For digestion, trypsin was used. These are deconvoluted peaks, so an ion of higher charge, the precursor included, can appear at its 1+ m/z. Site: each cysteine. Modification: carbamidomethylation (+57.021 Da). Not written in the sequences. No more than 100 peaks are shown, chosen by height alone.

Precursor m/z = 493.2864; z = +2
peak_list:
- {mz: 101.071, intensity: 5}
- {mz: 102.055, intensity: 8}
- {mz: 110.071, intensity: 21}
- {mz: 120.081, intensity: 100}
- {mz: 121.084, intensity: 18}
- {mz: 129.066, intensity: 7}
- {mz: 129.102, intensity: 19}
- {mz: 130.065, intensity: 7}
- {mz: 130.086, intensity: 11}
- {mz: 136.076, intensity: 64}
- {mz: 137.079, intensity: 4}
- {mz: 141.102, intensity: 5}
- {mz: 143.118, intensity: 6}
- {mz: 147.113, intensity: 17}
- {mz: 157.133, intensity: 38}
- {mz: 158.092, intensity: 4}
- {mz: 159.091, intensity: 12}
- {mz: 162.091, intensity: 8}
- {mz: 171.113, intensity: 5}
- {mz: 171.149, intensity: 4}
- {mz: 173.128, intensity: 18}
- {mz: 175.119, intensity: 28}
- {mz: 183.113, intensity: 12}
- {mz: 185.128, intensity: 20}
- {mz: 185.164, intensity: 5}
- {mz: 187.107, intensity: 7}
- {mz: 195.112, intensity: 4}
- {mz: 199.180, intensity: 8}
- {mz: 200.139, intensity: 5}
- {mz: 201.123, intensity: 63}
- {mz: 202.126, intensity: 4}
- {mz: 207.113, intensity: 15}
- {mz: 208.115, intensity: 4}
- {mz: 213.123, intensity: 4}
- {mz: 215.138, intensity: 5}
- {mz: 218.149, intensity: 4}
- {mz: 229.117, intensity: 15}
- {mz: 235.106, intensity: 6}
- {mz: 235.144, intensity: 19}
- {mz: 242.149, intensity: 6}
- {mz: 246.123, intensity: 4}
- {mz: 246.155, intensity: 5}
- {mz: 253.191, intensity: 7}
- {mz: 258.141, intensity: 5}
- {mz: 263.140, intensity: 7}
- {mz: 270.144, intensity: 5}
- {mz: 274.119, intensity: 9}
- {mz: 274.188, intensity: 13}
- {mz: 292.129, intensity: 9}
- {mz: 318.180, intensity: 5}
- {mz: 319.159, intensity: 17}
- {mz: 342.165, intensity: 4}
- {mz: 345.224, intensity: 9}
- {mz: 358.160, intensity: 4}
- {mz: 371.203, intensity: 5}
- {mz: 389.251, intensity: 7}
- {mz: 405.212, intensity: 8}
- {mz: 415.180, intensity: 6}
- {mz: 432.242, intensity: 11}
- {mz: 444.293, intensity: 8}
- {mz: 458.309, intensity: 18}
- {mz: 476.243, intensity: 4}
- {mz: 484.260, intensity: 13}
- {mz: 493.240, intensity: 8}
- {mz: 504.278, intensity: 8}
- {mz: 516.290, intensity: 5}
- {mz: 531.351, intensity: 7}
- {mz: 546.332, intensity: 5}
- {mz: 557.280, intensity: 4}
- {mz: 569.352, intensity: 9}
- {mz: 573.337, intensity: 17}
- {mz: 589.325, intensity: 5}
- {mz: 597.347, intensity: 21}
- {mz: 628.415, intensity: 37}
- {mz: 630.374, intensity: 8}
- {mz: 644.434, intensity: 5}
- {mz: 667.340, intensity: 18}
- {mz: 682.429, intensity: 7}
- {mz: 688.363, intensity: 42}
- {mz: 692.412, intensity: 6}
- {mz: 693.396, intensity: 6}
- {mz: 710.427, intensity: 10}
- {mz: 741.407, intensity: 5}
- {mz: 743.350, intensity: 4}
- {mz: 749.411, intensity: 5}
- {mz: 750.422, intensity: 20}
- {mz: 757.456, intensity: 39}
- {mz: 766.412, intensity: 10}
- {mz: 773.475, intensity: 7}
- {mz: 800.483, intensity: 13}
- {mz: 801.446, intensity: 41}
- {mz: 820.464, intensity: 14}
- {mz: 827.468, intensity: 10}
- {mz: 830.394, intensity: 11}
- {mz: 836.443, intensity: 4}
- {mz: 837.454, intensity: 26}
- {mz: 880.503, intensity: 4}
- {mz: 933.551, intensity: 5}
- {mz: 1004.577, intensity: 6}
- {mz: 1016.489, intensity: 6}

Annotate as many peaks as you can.
102.055 imm. E, 158.092 y1-NH3, 175.119 y1, 201.123 a2, 202.126 a2 iso1, 229.117 b2, 246.155 y2, 345.224 y3, 358.160 b3, 415.180 b4, 458.309 y4, 628.415 y6, 757.456 y7

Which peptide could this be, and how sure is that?
DLEGIIVAR, firm